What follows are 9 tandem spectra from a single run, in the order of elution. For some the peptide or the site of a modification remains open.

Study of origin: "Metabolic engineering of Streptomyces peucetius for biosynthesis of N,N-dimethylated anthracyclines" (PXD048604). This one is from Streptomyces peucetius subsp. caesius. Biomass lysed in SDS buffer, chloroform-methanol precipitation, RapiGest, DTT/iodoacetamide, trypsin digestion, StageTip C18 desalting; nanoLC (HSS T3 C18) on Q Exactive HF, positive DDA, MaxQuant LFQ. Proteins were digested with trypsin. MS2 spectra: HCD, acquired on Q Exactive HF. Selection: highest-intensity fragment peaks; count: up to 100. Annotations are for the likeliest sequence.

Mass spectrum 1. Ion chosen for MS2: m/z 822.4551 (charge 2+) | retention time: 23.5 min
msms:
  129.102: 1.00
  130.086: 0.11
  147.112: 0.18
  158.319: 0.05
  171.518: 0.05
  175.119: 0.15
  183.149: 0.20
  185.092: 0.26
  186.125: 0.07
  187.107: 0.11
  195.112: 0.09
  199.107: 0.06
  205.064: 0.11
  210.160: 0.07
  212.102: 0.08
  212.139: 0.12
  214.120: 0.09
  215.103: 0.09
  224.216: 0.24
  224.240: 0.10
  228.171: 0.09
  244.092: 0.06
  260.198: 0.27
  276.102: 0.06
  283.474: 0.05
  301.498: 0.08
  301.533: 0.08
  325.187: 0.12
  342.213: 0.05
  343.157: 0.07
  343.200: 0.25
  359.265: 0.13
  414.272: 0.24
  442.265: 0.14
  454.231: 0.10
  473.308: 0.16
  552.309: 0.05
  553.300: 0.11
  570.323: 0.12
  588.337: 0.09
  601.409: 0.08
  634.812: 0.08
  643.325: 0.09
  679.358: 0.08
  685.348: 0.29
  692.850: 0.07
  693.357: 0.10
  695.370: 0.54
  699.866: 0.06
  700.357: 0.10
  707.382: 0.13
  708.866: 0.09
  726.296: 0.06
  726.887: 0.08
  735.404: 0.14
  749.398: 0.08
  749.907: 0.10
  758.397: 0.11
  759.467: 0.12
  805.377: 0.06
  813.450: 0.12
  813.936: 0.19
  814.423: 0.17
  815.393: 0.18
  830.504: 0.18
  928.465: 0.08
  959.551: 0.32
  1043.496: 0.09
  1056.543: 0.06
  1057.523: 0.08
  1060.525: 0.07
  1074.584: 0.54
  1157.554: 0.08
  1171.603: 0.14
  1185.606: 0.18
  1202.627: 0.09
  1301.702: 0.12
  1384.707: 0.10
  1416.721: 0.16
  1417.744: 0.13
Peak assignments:
mz,ion
129.102,y1-H2O
1074.584,y10
959.551,y9
685.348,b6
260.198,y2
343.200,b3
414.272,a4
813.936,p-NH3 2+
147.112,y1
830.504,y8
1185.606,y11-NH3
1416.721,y13
473.308,y4
1171.603,b11
442.265,b4
359.265,y3
1301.702,y12
325.187,b3-H2O
570.323,b5
759.467,y7
813.450,p-H2O 2+
553.300,b5-NH3
758.397,y14 2+
187.107,internal VD-CO
130.086,y1-NH3
700.357,y13-NH3 2+
749.907,b14 2+ isotope
693.357,b13 2+ isotope
1384.707,b13
215.103,internal VD
643.325,b12 2+
708.866,y13 2+
1202.627,y11
1043.496,b10
214.120,internal NV
228.171,b2
601.409,y5
634.812,b12-NH3 2+
749.398,b14 2+
210.160,b2-H2O
692.850,b13 2+
186.125,internal NV-CO
699.866,y13-H2O 2+
244.092,internal QN[Deamidated]
552.309,b5-H2O
342.213,internal KNV
Possible peptides:
* KVDVQN[Deamidated]EAGTKNVIK, near certain

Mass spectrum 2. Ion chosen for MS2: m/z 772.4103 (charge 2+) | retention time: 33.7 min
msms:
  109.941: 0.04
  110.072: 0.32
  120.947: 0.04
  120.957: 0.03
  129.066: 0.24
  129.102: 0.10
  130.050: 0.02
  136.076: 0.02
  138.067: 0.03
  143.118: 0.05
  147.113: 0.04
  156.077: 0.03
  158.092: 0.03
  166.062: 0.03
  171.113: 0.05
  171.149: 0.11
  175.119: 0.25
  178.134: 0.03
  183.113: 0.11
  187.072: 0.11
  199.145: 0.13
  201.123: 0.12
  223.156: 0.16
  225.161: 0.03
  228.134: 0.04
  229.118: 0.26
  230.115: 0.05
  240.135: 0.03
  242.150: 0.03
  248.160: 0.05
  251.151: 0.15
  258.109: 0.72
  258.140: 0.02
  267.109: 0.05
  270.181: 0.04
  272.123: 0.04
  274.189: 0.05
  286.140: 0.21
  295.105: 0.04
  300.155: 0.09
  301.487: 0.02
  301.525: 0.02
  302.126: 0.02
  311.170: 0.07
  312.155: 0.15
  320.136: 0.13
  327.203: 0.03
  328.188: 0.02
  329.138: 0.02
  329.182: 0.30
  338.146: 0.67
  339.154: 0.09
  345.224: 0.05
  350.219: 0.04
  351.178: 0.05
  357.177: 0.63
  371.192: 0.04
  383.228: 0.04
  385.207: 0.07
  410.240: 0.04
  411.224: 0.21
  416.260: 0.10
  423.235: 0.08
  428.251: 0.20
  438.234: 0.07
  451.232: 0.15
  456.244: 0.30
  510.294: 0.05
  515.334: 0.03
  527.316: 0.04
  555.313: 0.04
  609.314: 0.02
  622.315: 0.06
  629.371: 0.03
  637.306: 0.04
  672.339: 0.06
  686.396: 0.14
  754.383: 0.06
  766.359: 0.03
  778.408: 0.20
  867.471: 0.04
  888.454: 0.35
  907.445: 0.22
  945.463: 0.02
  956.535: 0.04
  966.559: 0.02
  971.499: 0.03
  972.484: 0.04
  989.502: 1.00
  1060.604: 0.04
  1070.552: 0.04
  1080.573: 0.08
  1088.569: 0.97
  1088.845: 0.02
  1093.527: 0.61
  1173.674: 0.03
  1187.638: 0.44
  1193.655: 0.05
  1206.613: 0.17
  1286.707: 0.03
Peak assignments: none
Possible peptides: unknown

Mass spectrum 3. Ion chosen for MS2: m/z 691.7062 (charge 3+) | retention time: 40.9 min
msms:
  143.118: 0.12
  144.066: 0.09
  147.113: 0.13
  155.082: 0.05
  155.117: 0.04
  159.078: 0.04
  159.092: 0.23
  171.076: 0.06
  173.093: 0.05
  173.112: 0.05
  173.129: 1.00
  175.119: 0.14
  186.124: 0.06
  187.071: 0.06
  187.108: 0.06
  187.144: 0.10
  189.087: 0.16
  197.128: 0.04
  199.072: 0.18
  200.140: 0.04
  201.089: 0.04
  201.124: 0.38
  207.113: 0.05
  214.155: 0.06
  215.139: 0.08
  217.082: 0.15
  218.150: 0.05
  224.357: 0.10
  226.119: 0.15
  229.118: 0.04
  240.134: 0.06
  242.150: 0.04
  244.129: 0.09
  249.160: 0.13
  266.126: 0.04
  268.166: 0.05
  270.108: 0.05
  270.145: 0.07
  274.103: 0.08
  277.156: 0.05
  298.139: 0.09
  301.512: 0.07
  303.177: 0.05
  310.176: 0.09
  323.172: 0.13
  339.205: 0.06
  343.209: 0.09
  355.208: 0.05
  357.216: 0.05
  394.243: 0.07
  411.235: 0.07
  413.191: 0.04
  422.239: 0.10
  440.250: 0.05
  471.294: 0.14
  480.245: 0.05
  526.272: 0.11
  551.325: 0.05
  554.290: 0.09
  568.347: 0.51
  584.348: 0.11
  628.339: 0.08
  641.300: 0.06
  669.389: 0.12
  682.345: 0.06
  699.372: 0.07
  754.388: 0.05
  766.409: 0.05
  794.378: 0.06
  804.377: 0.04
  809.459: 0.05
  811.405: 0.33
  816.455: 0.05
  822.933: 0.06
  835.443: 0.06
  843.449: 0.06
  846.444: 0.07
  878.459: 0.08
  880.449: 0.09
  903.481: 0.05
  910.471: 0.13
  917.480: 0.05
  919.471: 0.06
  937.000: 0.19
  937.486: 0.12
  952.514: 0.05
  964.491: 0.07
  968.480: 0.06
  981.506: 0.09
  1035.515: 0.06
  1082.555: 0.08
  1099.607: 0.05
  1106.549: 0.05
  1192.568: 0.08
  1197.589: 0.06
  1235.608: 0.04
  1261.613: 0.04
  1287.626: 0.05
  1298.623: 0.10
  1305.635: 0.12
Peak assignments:
mz,ion
173.129,a2
568.347,y5
201.124,b2
937.000,y17 2+
471.294,y4
147.113,y1
323.172,internal PPQ
669.389,y6
526.272,b10-H2O 2+
422.239,internal PPQV
981.506,b9-NH3
880.449,y16 2+
628.339,y12-H2O 2+
270.145,internal TPA
822.933,y15 2+
551.325,y5-NH3
903.481,y8
357.216,y3-NH3
355.208,internal RTP
816.455,y7
Possible peptides:
* TVLN[Deamidated]NTRTPATSFTPPQVK, likely
* TVLNN[Deamidated]TRTPATSFTPPQVK, long shot

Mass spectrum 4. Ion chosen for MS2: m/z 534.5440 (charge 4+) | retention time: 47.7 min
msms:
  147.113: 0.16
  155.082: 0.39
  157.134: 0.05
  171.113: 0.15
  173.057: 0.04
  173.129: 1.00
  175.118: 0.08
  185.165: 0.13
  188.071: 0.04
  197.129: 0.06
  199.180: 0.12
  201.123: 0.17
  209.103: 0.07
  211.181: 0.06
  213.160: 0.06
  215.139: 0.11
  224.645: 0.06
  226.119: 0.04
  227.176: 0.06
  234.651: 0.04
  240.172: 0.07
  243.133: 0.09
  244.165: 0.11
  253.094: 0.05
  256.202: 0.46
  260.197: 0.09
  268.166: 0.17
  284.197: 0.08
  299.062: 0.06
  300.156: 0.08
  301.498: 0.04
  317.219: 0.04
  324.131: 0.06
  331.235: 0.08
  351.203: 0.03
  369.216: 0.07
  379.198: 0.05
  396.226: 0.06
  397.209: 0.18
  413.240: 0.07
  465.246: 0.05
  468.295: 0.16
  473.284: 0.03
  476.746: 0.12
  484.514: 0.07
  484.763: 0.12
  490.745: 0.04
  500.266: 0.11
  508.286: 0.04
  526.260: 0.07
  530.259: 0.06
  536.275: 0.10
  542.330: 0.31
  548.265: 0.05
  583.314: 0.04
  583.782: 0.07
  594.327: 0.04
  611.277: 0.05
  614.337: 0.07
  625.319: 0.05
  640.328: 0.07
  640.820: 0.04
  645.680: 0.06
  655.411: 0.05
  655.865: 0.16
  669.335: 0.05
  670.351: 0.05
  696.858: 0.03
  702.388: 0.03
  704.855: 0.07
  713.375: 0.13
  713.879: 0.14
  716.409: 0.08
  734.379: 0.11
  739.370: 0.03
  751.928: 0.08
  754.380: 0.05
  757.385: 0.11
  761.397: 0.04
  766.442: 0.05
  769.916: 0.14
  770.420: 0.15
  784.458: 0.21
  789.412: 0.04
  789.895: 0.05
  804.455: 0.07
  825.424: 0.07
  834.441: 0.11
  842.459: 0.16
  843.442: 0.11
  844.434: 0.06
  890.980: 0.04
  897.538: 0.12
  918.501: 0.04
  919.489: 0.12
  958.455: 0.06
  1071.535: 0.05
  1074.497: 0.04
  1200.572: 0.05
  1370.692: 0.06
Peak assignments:
mz,ion
173.129,a2
397.209,internal PGLE
268.166,internal LPG
201.123,b2
655.865,y12 2+
147.113,y1
468.295,y4
770.420,y14 2+ isotope
769.916,y14 2+
713.879,y13 2+ isotope
713.375,y13 2+
919.489,y17 2+
484.763,y18 4+ isotope
757.385,y7
834.441,b16 2+
260.197,y2
331.235,y3
300.156,internal GLE
825.424,b8
704.855,y13-NH3 2+
484.514,y18 4+
413.240,internal GLEI
645.680,y18 3+
324.131,internal DHA
670.351,y6
379.198,y7 2+
625.319,internal PGLEID
234.651,y4 2+
583.314,y5
761.397,y14-NH3 2+
890.980,y16 2+
594.327,y16 3+
739.370,y7-H2O
Possible peptides:
* SLPGLEIDGNR[Methyl]VISSDHALK, likely
* SLPGLEID[Methyl]GNRVISSDHALK, long shot

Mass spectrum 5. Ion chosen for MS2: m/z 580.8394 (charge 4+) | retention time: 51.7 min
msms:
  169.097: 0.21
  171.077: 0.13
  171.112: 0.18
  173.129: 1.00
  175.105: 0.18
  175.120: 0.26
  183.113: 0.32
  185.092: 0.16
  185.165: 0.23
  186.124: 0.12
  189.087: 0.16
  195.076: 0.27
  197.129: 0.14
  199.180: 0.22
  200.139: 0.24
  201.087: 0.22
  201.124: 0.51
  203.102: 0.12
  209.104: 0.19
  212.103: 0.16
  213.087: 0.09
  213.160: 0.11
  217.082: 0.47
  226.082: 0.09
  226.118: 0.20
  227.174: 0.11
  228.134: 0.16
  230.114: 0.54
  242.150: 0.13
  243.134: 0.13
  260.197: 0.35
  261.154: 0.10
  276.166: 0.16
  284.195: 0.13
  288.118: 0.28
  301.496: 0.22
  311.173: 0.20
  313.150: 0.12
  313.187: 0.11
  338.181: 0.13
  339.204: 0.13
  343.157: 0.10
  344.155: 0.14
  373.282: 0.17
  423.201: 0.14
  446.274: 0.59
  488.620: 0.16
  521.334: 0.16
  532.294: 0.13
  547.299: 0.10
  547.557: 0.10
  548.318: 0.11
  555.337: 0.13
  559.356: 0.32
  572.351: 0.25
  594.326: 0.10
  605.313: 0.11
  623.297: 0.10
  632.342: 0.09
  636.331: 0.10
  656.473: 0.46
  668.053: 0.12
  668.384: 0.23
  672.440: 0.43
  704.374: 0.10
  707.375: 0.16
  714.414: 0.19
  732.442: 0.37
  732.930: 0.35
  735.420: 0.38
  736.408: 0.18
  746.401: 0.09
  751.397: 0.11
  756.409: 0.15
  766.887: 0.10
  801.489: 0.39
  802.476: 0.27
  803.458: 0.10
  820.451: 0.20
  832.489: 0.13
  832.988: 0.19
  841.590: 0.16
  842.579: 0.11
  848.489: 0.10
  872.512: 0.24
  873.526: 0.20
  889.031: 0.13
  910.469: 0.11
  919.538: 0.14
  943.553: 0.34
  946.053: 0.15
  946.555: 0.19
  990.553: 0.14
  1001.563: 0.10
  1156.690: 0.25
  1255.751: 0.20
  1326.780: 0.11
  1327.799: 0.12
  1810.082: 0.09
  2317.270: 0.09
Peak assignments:
mz,ion
173.129,a2
201.124,b2
656.473,y6
732.442,y13 2+
260.197,y2
183.113,b2-H2O
1156.690,y10
1255.751,y11
946.555,y17 2+ isotope
832.988,y15 2+ isotope
373.282,y3
521.334,y9 2+
488.620,y13 3+
841.590,y7
946.053,y17 2+
344.155,internal TQN
423.201,internal HAVD
284.195,internal GLL
889.031,y16 2+
555.337,y15 3+
832.489,y15 2+
338.181,internal TVH
1326.780,y12
1001.563,y18-NH3 2+
Possible peptides:
* VTTQNLTVHAVDAEK[Carbamidomethyl]GLLLIK, likely

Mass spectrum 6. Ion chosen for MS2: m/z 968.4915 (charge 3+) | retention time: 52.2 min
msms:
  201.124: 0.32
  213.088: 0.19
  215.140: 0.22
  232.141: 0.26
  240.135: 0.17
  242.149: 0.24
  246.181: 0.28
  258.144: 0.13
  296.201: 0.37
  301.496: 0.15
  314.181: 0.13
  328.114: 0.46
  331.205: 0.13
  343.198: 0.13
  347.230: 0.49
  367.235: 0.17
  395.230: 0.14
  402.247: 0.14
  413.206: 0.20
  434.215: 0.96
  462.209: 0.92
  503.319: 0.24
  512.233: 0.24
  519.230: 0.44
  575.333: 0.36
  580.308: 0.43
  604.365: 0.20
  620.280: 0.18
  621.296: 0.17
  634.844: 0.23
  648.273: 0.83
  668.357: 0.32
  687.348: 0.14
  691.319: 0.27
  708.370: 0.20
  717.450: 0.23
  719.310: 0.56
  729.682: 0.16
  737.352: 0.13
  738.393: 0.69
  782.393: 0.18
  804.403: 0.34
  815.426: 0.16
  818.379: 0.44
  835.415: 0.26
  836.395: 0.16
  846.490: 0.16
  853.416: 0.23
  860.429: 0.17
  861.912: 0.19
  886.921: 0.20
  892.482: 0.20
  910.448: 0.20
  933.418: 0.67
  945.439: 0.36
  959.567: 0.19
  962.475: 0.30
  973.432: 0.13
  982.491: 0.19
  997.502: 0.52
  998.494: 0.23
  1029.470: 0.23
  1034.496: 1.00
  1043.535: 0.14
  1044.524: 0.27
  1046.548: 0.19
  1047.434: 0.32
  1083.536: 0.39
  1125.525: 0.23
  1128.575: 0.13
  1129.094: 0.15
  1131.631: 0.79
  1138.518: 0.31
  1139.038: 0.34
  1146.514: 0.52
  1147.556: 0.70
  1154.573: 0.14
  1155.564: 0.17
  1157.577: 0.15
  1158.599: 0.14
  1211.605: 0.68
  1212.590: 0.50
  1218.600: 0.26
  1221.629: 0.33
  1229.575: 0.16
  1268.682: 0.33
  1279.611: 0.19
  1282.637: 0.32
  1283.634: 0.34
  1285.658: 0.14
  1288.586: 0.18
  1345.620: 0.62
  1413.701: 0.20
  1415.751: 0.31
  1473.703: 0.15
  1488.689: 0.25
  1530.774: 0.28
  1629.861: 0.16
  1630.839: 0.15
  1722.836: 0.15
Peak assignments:
mz,ion
434.215,a5
462.209,b5
648.273,b7
1131.631,y11
719.310,b8
1146.514,b12
347.230,y3
818.379,b9
519.230,b6
1221.629,y23 2+
1268.682,y12
1047.434,b11
1415.751,y13
962.475,p-H2O 3+
1530.774,y14
246.181,y2
691.319,a8
1488.689,b15
503.319,y5
717.450,y7
634.844,y12 2+
215.140,y4-NH3 2+
886.921,b17 2+
708.370,y13 2+
604.365,y6
959.567,y9
620.280,a7
240.135,a3
1629.861,y15
1229.575,b24 2+
846.490,y8
815.426,y15 2+
687.348,b14 2+
1043.535,y19 2+
343.198,internal KVD
258.144,internal TGV
Possible peptides:
* IN[Ammonia-loss]GGHGEAVDNVKVDFHGDLELTGVTVK, likely

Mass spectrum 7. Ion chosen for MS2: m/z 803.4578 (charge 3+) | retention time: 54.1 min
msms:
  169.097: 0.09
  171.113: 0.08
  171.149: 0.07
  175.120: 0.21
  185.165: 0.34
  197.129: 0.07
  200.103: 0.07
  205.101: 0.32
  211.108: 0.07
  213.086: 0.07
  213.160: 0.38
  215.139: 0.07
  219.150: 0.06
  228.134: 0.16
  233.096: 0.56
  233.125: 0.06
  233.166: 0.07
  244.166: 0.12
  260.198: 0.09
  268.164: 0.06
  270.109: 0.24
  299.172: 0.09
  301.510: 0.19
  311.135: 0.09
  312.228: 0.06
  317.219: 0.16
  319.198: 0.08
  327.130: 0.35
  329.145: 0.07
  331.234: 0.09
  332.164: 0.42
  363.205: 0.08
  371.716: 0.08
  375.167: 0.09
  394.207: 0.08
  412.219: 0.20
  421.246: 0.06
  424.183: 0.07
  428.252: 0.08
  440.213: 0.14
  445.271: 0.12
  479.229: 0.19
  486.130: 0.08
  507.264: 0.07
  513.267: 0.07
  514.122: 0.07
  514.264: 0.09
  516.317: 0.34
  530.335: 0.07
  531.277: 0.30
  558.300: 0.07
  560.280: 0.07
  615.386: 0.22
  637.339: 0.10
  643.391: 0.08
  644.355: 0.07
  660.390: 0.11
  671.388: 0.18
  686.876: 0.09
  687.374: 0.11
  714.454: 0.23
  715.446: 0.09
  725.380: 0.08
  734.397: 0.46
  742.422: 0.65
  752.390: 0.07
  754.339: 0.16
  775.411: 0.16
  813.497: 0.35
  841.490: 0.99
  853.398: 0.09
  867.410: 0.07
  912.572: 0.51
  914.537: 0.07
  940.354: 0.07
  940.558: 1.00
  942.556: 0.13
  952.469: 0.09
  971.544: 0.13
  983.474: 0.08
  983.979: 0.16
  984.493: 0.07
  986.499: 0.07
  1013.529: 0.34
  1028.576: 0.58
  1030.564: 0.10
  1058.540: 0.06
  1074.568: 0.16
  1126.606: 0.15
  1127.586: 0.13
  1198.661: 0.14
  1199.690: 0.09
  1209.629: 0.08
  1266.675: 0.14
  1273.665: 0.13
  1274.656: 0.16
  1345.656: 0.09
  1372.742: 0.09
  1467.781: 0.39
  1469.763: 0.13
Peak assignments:
mz,ion
940.558,b9
841.490,b8
742.422,b7
1028.576,y10
734.397,y15 2+
1467.781,y15
813.497,a8
327.130,internal PGDG
516.317,y5
270.109,internal PGD
714.454,y7
615.386,y6
671.388,b6
228.134,internal GIG
775.411,y16-NH3 2+
1074.568,b22 2+
317.219,y3
440.213,internal PGDGI
1266.675,b13
1198.661,y12
971.544,y9
445.271,y4
1030.564,y21-NH3 2+
260.198,y2
299.172,internal NLA
725.380,b7-NH3
363.205,b7-NH3 2+
371.716,b7 2+
428.252,y4-NH3
643.391,a6
558.300,b5
421.246,b8 2+
Possible peptides:
* SRSINLAVVPGDGIGQEVVAQGLK selected as M+1, very likely

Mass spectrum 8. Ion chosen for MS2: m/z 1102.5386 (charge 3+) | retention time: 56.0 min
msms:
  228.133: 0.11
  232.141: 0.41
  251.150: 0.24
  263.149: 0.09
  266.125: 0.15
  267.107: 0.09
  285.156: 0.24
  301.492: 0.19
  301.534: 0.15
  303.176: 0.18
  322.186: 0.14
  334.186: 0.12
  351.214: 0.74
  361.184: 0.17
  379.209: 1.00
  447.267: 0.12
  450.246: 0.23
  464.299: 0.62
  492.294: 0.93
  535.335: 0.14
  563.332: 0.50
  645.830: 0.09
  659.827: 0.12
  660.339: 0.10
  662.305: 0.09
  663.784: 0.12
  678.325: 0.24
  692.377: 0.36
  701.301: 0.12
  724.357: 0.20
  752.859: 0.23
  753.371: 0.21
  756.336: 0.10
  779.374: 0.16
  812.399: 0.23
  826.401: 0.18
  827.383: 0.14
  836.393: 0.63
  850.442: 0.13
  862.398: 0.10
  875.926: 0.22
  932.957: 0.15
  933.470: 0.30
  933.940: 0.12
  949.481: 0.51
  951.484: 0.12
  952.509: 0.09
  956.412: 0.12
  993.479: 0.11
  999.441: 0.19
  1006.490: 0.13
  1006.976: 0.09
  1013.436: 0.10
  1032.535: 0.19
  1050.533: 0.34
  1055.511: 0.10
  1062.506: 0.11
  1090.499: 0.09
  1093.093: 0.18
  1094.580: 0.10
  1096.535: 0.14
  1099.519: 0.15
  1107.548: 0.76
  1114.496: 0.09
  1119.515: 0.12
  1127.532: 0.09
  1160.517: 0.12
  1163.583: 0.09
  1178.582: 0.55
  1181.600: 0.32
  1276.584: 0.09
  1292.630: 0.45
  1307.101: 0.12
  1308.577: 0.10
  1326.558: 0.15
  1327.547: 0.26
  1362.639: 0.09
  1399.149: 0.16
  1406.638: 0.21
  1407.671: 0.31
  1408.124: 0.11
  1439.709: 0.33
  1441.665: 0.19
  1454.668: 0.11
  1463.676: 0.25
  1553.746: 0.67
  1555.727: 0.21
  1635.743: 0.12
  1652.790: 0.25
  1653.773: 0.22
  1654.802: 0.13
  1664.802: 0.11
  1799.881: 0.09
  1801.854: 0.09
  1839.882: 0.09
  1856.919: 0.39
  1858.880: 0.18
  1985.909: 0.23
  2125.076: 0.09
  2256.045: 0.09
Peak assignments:
mz,ion
379.209,b4
492.294,b5
1107.548,y11
351.214,a4
1553.746,y15
836.393,y8
464.299,a5
1178.582,y12
949.481,y9
563.332,b6
1292.630,y13
232.141,y2
1856.919,y18
692.377,b7
1050.533,y10
1439.709,y14
1181.600,b12
933.470,b10-H2O
1652.790,y16
1463.676,b29-NH3 2+
251.150,internal HL
678.325,y6
752.859,b15 2+
1985.909,y19
875.926,b17 2+
1406.638,y27 2+
724.357,b14 2+
1032.535,b11-H2O
826.401,b16 2+
361.184,y3
779.374,y7
266.125,internal GAH
932.957,b18 2+
535.335,a6
322.186,internal AHL
850.442,b9
1006.490,b19 2+
659.827,b13 2+
951.484,b10
993.479,y19 2+
1454.668,y28-NH3 2+
1839.882,y18-NH3
1799.881,y17
1127.532,b22 2+
1362.639,y26-NH3 2+
267.107,internal HE
1163.583,b12-H2O
Possible peptides:
* LGAHLAEGTTVMHEGFVNFNAGTLGTSMVEGR selected as M+2, near certain

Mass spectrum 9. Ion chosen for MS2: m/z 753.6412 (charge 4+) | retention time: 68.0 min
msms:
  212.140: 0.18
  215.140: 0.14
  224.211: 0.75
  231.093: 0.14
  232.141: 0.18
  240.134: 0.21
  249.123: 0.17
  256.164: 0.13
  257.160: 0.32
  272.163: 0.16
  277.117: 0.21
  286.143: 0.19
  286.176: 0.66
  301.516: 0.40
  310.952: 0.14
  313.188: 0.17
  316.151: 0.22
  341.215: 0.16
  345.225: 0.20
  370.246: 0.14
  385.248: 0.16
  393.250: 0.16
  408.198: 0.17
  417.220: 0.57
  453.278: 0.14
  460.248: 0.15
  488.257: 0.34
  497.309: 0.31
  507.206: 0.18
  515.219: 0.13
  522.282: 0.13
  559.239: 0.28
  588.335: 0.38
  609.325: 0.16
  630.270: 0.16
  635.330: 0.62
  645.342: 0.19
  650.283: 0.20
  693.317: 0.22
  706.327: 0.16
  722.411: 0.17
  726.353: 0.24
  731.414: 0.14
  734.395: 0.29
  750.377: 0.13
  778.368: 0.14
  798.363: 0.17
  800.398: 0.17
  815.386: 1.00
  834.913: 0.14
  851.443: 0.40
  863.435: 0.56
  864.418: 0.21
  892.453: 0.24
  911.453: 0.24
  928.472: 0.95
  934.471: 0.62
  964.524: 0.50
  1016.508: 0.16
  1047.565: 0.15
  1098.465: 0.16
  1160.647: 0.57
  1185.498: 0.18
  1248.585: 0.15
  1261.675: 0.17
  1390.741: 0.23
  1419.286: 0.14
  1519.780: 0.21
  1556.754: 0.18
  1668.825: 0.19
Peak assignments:
mz,ion
726.353,y6
693.317,y13 2+
345.225,y3
286.143,y5-H2O 2+
1668.825,y16
1185.498,y11
1098.465,y10
272.163,b3
460.248,y4
778.368,y15 2+
834.913,y16 2+
Possible peptides:
* ATVDAASLGLGVTALIGISLSDAADHEDVAR selected as M+3, very likely